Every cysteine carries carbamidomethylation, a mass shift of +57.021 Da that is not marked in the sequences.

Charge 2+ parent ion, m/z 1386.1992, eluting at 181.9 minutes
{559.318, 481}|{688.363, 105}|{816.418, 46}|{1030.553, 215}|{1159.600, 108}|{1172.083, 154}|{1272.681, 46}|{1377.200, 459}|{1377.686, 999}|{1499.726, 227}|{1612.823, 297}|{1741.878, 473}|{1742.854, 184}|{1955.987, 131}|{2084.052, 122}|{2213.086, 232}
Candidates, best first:
1) SVLEAENSAEREALLETLQEGQQVK 0.90
Molecular formula: C116H195N33O45
Error: -5.3 ppm
Precursor neutral mass: 2770.384 Da
Peak identities: [(1377.69, "parent-NH3++"), (559.32, "y5+"), (1741.88, "b16+"), (1377.20, "parent-H2O++"), (1612.82, "b15+"), (2213.09, "b20+"), (1499.73, "b14+"), (1030.55, "y9+"), (1172.08, "y21++"), (1955.99, "b18+"), (2084.05, "b19+"), (1159.60, "y10+"), (688.36, "y6+"), (1272.68, "y11+"), (816.42, "y7+")]

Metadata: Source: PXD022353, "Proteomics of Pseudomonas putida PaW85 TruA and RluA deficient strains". Sample species: Pseudomonas putida KT2440. Sample details: strain: PaW85 (KT2440 isogenic); material: whole cells; genotype: wild type; medium: M9 glucose + casamino acids; time: mid-log phase. The proteins were cleaved with trypsin. The spectra were recorded on LTQ Orbitrap XL.